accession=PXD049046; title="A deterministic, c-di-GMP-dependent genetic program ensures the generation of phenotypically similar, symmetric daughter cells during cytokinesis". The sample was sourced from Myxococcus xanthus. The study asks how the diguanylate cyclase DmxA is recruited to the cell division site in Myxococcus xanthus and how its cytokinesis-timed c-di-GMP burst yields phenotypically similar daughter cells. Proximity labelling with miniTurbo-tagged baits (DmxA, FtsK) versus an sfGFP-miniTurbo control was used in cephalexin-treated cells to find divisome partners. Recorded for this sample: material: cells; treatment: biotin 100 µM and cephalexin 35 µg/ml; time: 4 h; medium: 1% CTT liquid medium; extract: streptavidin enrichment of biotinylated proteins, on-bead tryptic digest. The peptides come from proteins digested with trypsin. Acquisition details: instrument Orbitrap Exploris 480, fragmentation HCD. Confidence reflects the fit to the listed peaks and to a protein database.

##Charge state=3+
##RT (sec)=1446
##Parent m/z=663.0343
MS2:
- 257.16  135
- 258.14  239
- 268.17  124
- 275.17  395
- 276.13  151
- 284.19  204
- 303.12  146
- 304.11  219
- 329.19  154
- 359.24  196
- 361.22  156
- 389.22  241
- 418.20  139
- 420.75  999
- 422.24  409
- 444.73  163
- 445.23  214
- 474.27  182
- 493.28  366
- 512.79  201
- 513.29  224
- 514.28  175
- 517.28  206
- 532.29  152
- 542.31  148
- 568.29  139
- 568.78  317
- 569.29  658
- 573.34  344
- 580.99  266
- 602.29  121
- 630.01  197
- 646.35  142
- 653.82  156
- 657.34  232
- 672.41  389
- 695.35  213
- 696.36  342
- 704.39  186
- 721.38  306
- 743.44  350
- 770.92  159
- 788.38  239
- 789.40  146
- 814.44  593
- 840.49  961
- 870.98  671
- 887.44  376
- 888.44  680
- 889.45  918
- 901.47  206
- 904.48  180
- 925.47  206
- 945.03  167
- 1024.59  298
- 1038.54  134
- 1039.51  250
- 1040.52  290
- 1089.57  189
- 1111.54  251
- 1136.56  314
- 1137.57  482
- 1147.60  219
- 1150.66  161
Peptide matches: {"VFISVKDDDKPAVVDLAR": "very strong, 99%"}
Modifications: none | Molecular formula: C89H147N23O28 | Matched intensity: 37% | Backbone bonds with an ion: 13 of 17 | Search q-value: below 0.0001 | From protein: Carbamoyl phosphate synthase large chain (carB, Q1D6Y8) | Observed mass: 1986.081 Da | Order not fixed by the main ion series: D9-K10, L16-R18
Assigned peaks:
268.17: internal PAV
359.24: y3
420.75: y8^2
474.27: y4
542.31: y10^2
573.34: y5
580.99: y16^3
630.01: y17^3
657.34: y12^2
672.41: y6
721.38: y13^2
743.44: y7
770.92: y14^2
814.44: y15^2
840.49: y8
870.98: y16^2
887.44: b8-NH3
904.48: b8
1147.60: b10